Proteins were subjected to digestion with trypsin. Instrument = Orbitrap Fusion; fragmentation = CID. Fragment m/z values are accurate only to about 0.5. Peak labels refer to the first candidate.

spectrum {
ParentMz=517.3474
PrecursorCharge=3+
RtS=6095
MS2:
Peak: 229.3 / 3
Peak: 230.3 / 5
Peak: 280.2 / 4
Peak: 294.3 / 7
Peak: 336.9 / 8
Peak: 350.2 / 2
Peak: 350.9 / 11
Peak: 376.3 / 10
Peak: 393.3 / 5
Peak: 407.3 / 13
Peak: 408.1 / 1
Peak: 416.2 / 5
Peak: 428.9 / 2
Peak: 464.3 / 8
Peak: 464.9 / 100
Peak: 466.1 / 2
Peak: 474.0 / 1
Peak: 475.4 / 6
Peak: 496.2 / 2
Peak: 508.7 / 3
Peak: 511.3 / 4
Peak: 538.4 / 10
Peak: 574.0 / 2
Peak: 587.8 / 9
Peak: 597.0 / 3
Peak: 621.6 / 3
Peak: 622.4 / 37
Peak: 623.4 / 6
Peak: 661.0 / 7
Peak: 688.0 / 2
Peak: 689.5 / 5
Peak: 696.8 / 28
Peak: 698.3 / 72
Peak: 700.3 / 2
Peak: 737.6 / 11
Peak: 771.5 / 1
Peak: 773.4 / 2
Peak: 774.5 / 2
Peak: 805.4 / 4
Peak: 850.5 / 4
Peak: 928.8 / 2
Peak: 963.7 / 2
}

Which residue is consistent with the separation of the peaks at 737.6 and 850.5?
gap=112.9; residue=leucine or isoleucine (L/I); residue mass=113.1

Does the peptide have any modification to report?
Yes. To report: a TMT 6/10/11-plex tag on the N-terminus, a TMT 6/10/11-plex tag on K1 and a TMT 6/10/11-plex tag on K7.

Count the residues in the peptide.
Length: 7 residues.

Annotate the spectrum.
y1 = 376.3, y2 = 475.4, y3 = 622.4, y4 = 737.6, y5 = 850.5, y6 = 963.7, b1²⁺ = 294.3, b2²⁺ = 350.9, b3²⁺ = 407.3, b4 = 928.8, b4²⁺ = 464.9, b5²⁺ = 538.4, b6²⁺ = 587.8, y3 13C = 623.4

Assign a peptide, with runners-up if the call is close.
[+229.1629]-K[+229.1629]ILDFVK[+229.1629]
Est. probability: 0.99
Alternatives: none close

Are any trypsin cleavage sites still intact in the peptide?
n = 1; after K1.

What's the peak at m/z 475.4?
What appears at m/z 475.4 is y2, namely the last 2 residues (VK), charge 1+.